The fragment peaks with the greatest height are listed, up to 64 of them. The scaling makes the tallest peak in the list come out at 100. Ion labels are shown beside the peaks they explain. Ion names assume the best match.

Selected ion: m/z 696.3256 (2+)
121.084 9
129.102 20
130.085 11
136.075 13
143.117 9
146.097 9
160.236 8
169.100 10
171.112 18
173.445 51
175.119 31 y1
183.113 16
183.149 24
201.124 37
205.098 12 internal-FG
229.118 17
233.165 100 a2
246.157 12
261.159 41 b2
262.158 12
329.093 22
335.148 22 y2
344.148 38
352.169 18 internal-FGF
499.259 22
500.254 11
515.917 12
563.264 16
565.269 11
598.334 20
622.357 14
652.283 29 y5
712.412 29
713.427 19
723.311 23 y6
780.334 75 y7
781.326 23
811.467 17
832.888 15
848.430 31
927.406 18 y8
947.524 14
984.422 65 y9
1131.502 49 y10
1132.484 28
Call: FLFGFGASTEC(cam)R (confident)
Chemical formula: C63H90N16O18S | Theoretical neutral mass: 1390.6340 Da | Error: +1.9 ppm | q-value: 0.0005 | Measured neutral mass: 1390.637 Da

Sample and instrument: Source organism: Mus musculus. Experimental condition: material: cerebral cortex; treatment: naive (no nerve injury); fraction: 5. Protein cleavage by trypsin. Peptides were fragmented with HCD and the spectra were recorded on Orbitrap Fusion.